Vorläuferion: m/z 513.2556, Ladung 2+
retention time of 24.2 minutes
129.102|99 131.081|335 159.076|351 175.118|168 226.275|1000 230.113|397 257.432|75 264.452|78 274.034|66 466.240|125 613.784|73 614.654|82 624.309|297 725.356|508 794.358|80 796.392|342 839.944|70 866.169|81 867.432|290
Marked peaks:
725.356	y6
230.113	b3
159.076	b2
796.392	y7
131.081	a2
624.309	y5
867.432	y8
175.118	y1
466.240	y3
Top candidate: SAAATSAYQR
Posterior probability: 0.99
Share of listed intensity explained: 62%
Bond coverage: 6 of 9
Protein: Pyruvate kinase (CHLRE_06g280950v5, A0A2K3DPM5)
Protein positions: 506-515
Taxon: Chlamydomonas reinhardtii
Measured neutral mass: 1024.497 Da
Stretches of unproven order: S1-A2, S6-A7, Y8-Q9

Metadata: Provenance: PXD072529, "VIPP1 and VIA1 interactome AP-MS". Organisms in this study: Synechocystis sp. PCC 6803 and Chlamydomonas reinhardtii. The study identifies interaction partners of the chloroplast protein VIA1 and the thylakoid remodelling factor VIPP1, using FLAG and anti-VIPP1 co-immunoprecipitation with mass spectrometry in Chlamydomonas reinhardtii under standard and high light, in wild type and via1 backgrounds, with bead-only or untagged controls. A FLAG IP of a tagged VIA1 ortholog in Synechocystis sp. PCC 6803 tests conservation. Cleavage enzyme: trypsin. Fragmented by HCD.